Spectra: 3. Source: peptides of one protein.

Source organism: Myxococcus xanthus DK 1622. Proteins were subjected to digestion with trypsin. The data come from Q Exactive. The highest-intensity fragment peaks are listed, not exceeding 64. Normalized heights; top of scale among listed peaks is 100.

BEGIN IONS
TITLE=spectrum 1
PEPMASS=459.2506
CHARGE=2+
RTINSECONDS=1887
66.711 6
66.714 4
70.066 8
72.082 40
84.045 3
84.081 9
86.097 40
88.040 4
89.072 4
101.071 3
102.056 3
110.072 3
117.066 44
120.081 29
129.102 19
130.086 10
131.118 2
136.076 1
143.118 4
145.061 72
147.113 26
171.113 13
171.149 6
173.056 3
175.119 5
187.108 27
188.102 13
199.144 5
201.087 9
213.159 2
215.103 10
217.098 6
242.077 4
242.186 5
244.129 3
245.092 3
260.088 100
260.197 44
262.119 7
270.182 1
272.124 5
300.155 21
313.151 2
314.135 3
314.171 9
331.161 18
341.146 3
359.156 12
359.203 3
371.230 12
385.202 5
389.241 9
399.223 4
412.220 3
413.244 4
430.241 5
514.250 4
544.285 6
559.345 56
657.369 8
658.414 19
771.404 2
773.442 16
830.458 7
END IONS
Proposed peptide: SGDVVAELK (prob. 0.99)
Assignments:
260.088: b3
145.061: b2
559.345: y5
260.197: y2
117.066: a2
72.082: immonium V
86.097: immonium L/I
187.108: internal DV-CO
147.113: y1
300.155: internal VAE
658.414: y6
129.102: y1-H2O
331.161: a4
773.442: y7
171.113: internal VA
359.156: b4
371.230: y3-H2O
215.103: internal DV
130.086: y1-NH3
314.171: internal DVV
389.241: y3
201.087: internal AE
84.081: immonium K-NH3
830.458: y8
171.149: internal VV-CO
199.144: internal VV
272.124: internal GDV
242.186: y2-H2O
242.077: b3-H2O
88.040: immonium D
143.118: internal VA-CO
399.223: internal VVAE
173.056: internal GD
102.056: immonium E
84.045: immonium E-H2O
341.146: b4-H2O
270.182: internal VVA

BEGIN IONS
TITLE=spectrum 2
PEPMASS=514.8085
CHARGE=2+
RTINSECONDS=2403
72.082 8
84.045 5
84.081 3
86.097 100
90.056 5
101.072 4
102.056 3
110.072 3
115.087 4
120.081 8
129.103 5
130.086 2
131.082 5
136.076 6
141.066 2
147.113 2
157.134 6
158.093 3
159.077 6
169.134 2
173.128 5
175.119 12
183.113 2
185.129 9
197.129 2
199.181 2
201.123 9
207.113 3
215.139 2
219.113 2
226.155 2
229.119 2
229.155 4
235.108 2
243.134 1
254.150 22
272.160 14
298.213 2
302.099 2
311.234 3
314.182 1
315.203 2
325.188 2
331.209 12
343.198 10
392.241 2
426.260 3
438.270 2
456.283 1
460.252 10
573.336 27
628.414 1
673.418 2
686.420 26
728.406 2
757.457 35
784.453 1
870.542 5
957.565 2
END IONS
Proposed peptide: ASIAILEGVR (prob. 0.99)
Assignments:
86.097: immonium L/I
757.457: y7
573.336: y5
686.420: y6
254.150: b3-H2O
272.160: b3
175.119: y1
331.209: y3
343.198: b4
460.252: y4
201.123: internal SI
185.129: internal IA
72.082: immonium V
159.077: b2
157.134: internal IA-CO
131.082: a2
870.542: y8
173.128: internal SI-CO
84.045: immonium E-H2O
102.056: immonium E
158.093: y1-NH3
298.213: internal IAI
325.188: b4-H2O
315.203: a4
141.066: b2-H2O
183.113: internal SI-H2O
438.270: b5-H2O
215.139: internal LE-CO
957.565: y9
243.134: internal LE
314.182: y3-NH3
456.283: b5

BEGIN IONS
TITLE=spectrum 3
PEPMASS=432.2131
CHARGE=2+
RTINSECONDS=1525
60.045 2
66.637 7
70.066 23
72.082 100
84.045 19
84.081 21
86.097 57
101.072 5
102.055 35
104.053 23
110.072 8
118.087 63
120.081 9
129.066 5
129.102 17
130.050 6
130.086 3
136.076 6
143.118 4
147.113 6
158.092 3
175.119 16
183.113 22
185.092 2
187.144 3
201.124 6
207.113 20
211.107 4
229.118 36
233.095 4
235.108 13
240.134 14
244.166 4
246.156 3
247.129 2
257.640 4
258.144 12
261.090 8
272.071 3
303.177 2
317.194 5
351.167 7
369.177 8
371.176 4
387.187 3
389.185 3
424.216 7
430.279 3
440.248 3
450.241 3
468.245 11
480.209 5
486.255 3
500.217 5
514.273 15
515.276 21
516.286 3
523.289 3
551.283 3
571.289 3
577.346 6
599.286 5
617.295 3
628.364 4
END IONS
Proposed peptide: EKEVMEV (prob. 0.98)
Assignments:
72.082: immonium V
118.087: y1
229.118: y2-H2O
102.055: a1
104.053: immonium M
84.081: immonium K-NH3
84.045: immonium E-H2O
240.134: b2-H2O
258.144: b2
468.245: b4-H2O
369.177: b3-H2O
261.090: internal ME
599.286: b5-H2O
233.095: internal ME-CO
387.187: b3
617.295: b5
486.255: b4
247.129: y2

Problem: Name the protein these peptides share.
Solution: Ribosome-recycling factor (frr, Q1D1I2).

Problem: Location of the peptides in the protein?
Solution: SGDVVAELK (2-10), ASIAILEGVR (32-41), EKEVMEV (179-185).

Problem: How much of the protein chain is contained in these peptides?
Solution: The covered part amounts to 26 of 185 residues (14%).